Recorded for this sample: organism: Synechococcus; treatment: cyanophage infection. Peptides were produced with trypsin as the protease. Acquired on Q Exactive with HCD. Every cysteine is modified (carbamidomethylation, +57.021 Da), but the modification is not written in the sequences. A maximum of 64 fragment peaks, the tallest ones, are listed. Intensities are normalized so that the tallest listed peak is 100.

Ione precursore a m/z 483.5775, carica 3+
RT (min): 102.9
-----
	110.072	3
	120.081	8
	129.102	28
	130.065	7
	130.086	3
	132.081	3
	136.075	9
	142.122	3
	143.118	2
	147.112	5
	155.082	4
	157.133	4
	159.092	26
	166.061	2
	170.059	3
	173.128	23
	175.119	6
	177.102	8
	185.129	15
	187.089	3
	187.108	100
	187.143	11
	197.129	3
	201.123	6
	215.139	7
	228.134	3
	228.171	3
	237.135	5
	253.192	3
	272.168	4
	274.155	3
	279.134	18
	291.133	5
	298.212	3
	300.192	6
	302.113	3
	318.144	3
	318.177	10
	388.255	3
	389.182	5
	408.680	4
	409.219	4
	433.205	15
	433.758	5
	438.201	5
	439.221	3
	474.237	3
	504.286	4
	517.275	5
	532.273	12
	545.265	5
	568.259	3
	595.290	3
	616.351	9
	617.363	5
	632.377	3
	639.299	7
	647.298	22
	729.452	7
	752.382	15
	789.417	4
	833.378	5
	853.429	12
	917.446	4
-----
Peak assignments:
129.102 → y1-H2O
130.086 → y1-NH3
136.075 → Imm-Y
147.112 → y1
159.092 → Imm-W
228.171 → b2
318.144 → internal GPY
318.177 → y3
389.182 → internal GPYA
408.680 → y7-NH3^2
433.205 → y4
532.273 → y5
616.351 → b6
647.298 → y6
833.378 → y7
917.446 → b8
Peptide call: VKGPYAWDVDGNK, 0.99
Modified residues: none | Precursor mass error: +0.8 ppm | Explained intensity: 30% | Bond coverage: 7 of 12 | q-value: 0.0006 | Residues the ladder does not order: V1-K2, G3-A6, G11-N12